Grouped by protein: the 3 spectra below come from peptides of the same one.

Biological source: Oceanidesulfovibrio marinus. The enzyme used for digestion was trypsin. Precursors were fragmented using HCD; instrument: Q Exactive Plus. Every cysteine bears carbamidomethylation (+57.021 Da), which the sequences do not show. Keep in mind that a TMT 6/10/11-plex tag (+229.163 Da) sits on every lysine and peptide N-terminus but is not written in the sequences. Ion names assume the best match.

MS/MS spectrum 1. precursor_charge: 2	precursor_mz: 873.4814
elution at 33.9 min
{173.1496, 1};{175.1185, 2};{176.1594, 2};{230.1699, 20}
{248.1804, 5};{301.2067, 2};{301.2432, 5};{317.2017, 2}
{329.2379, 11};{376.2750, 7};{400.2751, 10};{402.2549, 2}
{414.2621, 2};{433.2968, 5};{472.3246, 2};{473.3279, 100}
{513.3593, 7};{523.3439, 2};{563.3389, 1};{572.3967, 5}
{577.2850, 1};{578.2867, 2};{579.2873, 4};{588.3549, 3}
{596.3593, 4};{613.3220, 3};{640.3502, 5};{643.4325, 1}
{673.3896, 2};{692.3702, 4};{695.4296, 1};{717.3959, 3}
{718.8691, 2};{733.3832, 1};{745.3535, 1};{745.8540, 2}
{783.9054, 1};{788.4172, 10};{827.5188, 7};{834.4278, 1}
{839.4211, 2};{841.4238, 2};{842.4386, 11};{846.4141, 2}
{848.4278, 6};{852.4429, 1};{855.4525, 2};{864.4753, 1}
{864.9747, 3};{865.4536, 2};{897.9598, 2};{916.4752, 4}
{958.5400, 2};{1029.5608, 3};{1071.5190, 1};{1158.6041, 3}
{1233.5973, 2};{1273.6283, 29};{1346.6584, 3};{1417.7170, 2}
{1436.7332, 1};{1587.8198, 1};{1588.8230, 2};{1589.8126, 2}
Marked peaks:
ion	m/z
whole tag	230.1699
a1	301.2432
b1	329.2379
y1	376.2750
b2	400.2751
y2	473.3279
b3	513.3593
y3	588.3549
b4	673.3896
y4	717.3959
b5	788.4172
prec-H2O++	864.4753
prec-H2O++ 13C	864.9747
b6	916.4752
y6	958.5400
b7	1029.5608
b8	1158.6041
y8	1233.5973
b9	1273.6283
y10	1417.7170
Best candidate: VAICDQIEDPK 99%

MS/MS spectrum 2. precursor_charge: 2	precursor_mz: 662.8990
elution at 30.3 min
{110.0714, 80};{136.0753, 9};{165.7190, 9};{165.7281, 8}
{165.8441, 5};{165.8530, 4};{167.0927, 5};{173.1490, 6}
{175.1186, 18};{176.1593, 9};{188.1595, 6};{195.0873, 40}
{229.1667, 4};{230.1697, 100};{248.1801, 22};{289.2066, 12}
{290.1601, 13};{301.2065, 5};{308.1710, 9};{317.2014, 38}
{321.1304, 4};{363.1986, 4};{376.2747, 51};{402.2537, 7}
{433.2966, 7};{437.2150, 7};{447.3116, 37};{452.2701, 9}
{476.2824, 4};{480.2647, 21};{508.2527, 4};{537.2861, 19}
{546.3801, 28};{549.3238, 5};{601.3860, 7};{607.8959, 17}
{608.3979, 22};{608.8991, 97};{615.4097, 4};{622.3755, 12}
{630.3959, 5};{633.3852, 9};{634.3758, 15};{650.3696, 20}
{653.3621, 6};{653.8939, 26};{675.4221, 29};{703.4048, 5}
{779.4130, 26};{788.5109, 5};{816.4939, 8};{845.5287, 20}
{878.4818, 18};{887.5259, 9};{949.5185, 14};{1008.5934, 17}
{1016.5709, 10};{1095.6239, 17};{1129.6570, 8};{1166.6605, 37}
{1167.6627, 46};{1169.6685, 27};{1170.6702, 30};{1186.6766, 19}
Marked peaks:
ion	m/z
immonium Y	136.0753
whole tag	230.1697
a1	289.2066
b1	317.2014
y1	376.2747
y2	447.3116
a2	452.2701
b2	480.2647
b3	537.2861
y3	546.3801
a4	622.3755
b4	650.3696
prec-H2O++	653.8939
y4	675.4221
b5	779.4130
y5	788.5109
y6	845.5287
b6	878.4818
b7	949.5185
y7	1008.5934
Best candidate: SYGIEVAK 99%

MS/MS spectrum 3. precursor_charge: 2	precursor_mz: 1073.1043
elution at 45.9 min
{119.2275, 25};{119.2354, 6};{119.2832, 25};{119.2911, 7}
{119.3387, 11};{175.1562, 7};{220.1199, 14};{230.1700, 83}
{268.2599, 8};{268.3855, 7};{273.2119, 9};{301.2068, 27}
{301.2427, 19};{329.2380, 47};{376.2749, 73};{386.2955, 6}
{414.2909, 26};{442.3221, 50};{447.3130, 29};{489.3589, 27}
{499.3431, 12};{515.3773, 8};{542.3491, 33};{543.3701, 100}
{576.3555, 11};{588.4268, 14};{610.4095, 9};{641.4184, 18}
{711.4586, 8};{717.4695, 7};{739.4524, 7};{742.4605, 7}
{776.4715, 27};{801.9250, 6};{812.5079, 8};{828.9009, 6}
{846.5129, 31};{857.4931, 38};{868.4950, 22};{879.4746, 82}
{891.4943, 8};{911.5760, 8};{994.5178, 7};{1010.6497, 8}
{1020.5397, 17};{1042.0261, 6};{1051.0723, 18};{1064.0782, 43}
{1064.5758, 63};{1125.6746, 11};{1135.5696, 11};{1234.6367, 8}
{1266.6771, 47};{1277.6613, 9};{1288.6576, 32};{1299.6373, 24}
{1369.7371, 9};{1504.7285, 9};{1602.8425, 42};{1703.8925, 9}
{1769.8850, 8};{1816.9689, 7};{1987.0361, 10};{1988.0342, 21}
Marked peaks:
ion	m/z
whole tag	230.1700
a1	301.2427
b1	329.2380
y1	376.2749
b2	442.3221
y2	447.3130
a3	515.3773
b3	543.3701
y3	576.3555
b5	711.4586
y5	776.4715
y13++	801.9250
b6	812.5079
y6	891.4943
b7	911.5760
b8	1010.6497
y7	1020.5397
b9	1125.6746
y8	1135.5696
y9	1234.6367
b11	1369.7371
y13	1602.8425
y14	1703.8925
y15	1816.9689
Best candidate: VLTPATVVDEDSLEAK 99%

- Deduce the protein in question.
  DNA mismatch repair protein MutS (mutS, A0A6P1ZJL9).

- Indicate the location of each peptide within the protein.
  VAICDQIEDPK (86-96), VLTPATVVDEDSLEAK (109-124), SYGIEVAK (782-789).

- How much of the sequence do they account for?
  4%, that is 35 of 896 residues.